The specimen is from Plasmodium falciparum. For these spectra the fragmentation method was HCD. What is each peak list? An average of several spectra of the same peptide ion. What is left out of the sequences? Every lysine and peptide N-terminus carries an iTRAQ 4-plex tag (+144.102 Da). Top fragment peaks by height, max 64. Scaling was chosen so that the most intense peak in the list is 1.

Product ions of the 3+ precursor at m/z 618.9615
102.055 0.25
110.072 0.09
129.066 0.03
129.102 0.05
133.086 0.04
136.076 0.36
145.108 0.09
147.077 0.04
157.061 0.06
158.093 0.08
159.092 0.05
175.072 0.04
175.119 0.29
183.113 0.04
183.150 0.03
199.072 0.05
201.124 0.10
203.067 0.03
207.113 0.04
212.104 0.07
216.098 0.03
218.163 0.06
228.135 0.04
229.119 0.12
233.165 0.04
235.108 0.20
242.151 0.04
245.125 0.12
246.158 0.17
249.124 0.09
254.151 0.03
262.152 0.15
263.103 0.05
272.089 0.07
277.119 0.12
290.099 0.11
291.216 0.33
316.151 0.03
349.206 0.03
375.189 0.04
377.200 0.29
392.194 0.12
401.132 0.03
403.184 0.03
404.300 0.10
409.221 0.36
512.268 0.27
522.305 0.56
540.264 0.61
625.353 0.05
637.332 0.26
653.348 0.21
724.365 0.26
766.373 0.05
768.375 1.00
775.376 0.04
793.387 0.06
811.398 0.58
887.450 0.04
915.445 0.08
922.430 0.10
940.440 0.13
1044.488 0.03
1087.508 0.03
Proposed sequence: TMYLDFESSDIFSR
Certainty: confident
Modifications: only the fixed ones | Formula: C80[13C]3H123N18[15N]O27S | Explained intensity: 86% | Cleavages seen: 13 of 13 | Protein's organism: Plasmodium falciparum | Order not fixed by the main ion series: none
Peak annotations:
102.055 0.25 <imm(E)>
110.072 0.09 <none>
129.066 0.03 <none>
129.102 0.05 <none>
133.086 0.04 <none>
136.076 0.36 <imm(Y)>
145.108 0.09 <intact tag>
147.077 0.04 <int. SS-CO>
157.061 0.06 <int. SS-H2O>
158.093 0.08 <y(1)-NH3>
159.092 0.05 <none>
175.072 0.04 <int. SS>
175.119 0.29 <y(1)>
183.113 0.04 <none>
183.150 0.03 <none>
199.072 0.05 <none>
201.124 0.10 <int. LD-CO>
203.067 0.03 <int. SD>
207.113 0.04 <int. FS-CO>
212.104 0.07 <none>
216.098 0.03 <none>
218.163 0.06 <a(1)>
228.135 0.04 <none>
229.119 0.12 <int. LD>
233.165 0.04 <none>
235.108 0.20 <int. FS>
242.151 0.04 <none>
245.125 0.12 <y(2)-NH3>
246.158 0.17 <b(1)>
249.124 0.09 <int. FE-CO>
254.151 0.03 <none>
262.152 0.15 <y(2)>
263.103 0.05 <int. DF>
272.089 0.07 <int. SSD-H2O>
277.119 0.12 <int. FE>
290.099 0.11 <int. SSD>
291.216 0.33 <none>
316.151 0.03 <int. SDI>
349.206 0.03 <a(2)>
375.189 0.04 <none>
377.200 0.29 <b(2)>
392.194 0.12 <y(3)-NH3>
401.132 0.03 <none>
403.184 0.03 <int. SSDI>
404.300 0.10 <none>
409.221 0.36 <y(3)>
512.268 0.27 <a(3)>
522.305 0.56 <y(4)>
540.264 0.61 <b(3)>
625.353 0.05 <a(4)>
637.332 0.26 <y(5)>
653.348 0.21 <b(4)>
724.365 0.26 <y(6)>
766.373 0.05 <none>
768.375 1.00 <b(5)>
775.376 0.04 <none>
793.387 0.06 <y(7)-H2O>
811.398 0.58 <y(7)>
887.450 0.04 <a(6)>
915.445 0.08 <b(6)>
922.430 0.10 <y(8)-H2O>
940.440 0.13 <y(8)>
1044.488 0.03 <b(7)>
1087.508 0.03 <y(9)>